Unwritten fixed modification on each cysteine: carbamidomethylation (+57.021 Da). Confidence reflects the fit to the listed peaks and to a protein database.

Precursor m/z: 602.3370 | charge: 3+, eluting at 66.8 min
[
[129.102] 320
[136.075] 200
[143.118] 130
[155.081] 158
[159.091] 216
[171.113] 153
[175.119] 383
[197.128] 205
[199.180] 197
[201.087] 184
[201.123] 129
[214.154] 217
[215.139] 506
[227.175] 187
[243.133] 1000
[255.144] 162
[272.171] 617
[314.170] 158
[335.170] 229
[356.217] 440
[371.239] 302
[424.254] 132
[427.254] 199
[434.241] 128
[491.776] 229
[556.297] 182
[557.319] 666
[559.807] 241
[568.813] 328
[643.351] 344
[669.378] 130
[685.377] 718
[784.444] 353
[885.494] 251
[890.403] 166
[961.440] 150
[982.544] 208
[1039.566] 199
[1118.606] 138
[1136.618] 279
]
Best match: IELIAEPGPTVQWVPR - 99%
Chemical formula: C84H133N21O23
Precursor error: +0.5 ppm
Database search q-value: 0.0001
Neutral mass: 1803.989 Da
Order taken from the database: I1-E2, I4-E6
Fragment matches: 243.133 b2, 685.377 y5, 557.319 y4, 272.171 y2, 215.139 a2, 356.217 b3, 175.119 y1, 784.444 y6, 568.813 y10 2+, 371.239 y3, 1136.618 y10, 885.494 y7, 559.807 y10-H2O 2+, 491.776 y8 2+, 159.091 W immonium, 982.544 y8, 197.128 int VP, 427.254 int ELIA, 1039.566 y9, 199.180 int LI-CO, 227.175 int LI, 201.087 int AE, 255.144 y2-NH3, 155.081 int PG, 314.170 int IAE, 1118.606 y10-H2O, 669.378 b6, 201.123 int TV, 434.241 y7-H2O 2+

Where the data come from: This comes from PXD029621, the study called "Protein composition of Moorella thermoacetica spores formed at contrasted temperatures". The sample was sourced from Moorella thermoacetica ATCC 39073. The sample: strain: ATCC 39073; material: spores; treatment: sporulation at 55 °C; medium: meat liver agar; extract: total spore protein extract. Digestion enzyme: trypsin. MS instrument: Exactive Plus | fragmentation: HCD.